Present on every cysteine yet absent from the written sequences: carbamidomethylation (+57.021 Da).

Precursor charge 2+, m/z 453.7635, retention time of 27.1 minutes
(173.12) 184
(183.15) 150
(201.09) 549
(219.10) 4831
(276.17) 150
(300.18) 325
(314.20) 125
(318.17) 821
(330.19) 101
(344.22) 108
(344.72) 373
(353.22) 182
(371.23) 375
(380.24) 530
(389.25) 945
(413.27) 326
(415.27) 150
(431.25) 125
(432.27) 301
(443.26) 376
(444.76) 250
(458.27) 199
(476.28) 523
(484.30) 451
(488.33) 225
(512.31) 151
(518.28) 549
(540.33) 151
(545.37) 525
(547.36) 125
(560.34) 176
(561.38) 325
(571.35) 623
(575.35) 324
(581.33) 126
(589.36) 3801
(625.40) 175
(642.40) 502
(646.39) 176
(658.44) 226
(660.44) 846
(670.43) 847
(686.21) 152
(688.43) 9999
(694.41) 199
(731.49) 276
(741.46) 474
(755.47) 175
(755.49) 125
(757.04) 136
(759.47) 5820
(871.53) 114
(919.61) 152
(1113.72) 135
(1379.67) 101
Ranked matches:
#1 KFISIVAE (confidence 0.99)
Formula: C43H71N9O12; Calculated mass: 905.5222 Da; Matched intensity: 82%; From protein: Large ribosomal subunit protein bL27 (rpmA, A6TEK4); Protein positions: 78-85; Protein's organism: Klebsiella pneumoniae; Measured neutral mass: 905.512 Da; Stretches of unproven order: K1-F2
Matched peaks:
688.43,b6
759.47,b7
219.10,y2
589.36,b5
389.25,b3
670.43,b6-18
660.44,a6
318.17,y3
571.35,b5-18
201.09,y2-18
518.28,y5
380.24,b7^2
476.28,b4
741.46,b7-18
344.72,b6^2
413.27,internal ISIV
561.38,a5
444.76,prec-18^2
458.27,b4-18
276.17,b2
314.20,internal ISI
431.25,y4

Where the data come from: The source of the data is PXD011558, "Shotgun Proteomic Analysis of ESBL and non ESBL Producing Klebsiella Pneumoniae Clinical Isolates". Species sampled: Klebsiella pneumoniae subsp. pneumoniae KP5-1. Enzymatic digestion was performed using trypsin. Instrument of acquisition: TripleTOF 5600.